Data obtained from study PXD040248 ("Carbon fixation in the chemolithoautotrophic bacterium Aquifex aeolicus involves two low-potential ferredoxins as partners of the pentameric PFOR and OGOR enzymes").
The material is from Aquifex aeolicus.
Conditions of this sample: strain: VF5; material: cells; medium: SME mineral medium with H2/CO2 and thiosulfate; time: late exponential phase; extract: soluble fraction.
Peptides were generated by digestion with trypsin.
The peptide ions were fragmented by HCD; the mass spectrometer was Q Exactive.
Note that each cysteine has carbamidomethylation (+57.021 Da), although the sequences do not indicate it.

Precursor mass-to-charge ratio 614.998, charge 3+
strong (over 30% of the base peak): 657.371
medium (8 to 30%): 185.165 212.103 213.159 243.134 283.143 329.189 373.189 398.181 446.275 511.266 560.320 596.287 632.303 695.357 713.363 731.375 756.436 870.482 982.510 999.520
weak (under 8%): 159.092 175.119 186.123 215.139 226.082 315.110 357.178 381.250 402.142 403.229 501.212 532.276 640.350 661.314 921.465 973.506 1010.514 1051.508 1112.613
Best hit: VICTASVIENVPNWLK [very high, 99%]
Matched intensity: 76% | Protein: Ribonuclease PH (rph, O67069) | Organism: Aquifex aeolicus | Observed mass: 1841.972 Da
Marked peaks: 159.092 = immonium W | 185.165 = a2 | 212.103 = int. PN | 213.159 = b2 | 215.139 = int. IE-CO | 243.134 = int. IE | 329.189 = y5++ | 357.178 = int. IEN | 373.189 = b3 | 398.181 = int. PNW | 446.275 = y3 | 511.266 = int. PNWL | 560.320 = y4 | 632.303 = b6 | 640.350 = y5-NH3 | 657.371 = y5 | 713.363 = b7-H2O | 731.375 = b7 | 756.436 = y6 | 870.482 = y7 | 973.506 = b9 | 982.510 = y8-NH3 | 999.520 = y8 | 1112.613 = y9